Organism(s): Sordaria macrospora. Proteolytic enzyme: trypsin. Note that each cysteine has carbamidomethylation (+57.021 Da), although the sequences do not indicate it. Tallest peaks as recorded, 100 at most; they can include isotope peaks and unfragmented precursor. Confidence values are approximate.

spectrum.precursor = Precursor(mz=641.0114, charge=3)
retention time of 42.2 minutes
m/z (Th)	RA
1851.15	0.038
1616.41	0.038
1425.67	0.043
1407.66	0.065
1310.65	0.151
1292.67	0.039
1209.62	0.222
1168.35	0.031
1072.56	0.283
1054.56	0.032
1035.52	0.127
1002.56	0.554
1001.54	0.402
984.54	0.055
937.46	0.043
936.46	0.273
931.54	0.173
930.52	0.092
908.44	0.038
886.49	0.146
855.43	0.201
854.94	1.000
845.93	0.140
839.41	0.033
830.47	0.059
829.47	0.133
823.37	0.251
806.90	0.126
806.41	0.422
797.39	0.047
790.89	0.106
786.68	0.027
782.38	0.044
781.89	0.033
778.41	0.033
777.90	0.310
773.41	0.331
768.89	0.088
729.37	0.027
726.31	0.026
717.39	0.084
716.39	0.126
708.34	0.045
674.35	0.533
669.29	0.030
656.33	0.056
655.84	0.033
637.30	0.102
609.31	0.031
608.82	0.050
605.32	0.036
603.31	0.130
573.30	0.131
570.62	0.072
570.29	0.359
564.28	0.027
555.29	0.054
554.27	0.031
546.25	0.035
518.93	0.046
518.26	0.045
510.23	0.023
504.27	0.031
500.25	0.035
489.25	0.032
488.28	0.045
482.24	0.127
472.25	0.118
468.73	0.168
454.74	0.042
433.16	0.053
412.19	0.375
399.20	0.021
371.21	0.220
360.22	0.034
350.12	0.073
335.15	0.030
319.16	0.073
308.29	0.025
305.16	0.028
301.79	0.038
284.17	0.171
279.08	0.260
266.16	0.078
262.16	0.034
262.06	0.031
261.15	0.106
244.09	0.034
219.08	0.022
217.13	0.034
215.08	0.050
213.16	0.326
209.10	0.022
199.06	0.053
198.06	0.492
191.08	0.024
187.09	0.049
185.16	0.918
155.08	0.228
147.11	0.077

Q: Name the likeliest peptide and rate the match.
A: VLPGPFTHADIVTTTSHK, probability 0.99

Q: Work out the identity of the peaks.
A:
- y(1), 147.11
- int. PG, 155.08
- a(2), 185.16
- int. HA, 209.10
- b(2), 213.16
- y(2)-H2O, 266.16
- y(2), 284.17
- y(3), 371.21
- int. PGPF, 399.20
- y(4), 472.25
- int. PGPFT, 500.25
- b(10)²⁺, 518.26
- int. PFTHA, 554.27
- y(5)-H2O, 555.29
- y(16)³⁺, 570.29
- y(16)³⁺ M+1, 570.62
- y(5), 573.30
- y(11)²⁺, 605.32
- int. PGPFTH, 637.30
- y(12)²⁺, 655.84
- y(6)-H2O, 656.33
- int. PFTHAD, 669.29
- y(6), 674.35
- b(14)-H2O²⁺, 716.39
- y(13)²⁺, 729.37
- y(14)-H2O²⁺, 768.89
- y(7), 773.41
- y(14)²⁺, 777.90
- y(15)-H2O²⁺, 797.39
- y(15)²⁺, 806.41
- y(15)²⁺ M+1, 806.90
- y(16)-H2O²⁺, 845.93
- y(16)²⁺, 854.94
- y(16)²⁺ M+1, 855.43
- y(8), 886.49
- y(9), 1001.54
- b(10), 1035.52
- y(10)-H2O, 1054.56
- y(10), 1072.56
- y(11), 1209.62
- y(12)-H2O, 1292.67
- y(12), 1310.65
Probable co-eluting peptide: MM[+15.9949]ATLLDQVNK (2+, m/z 640.32): y(2) 261.15, b(2) 279.08, b(3) 350.12, y(3) 360.22, y(4) 488.28, y(5) 603.31, y(8) 930.52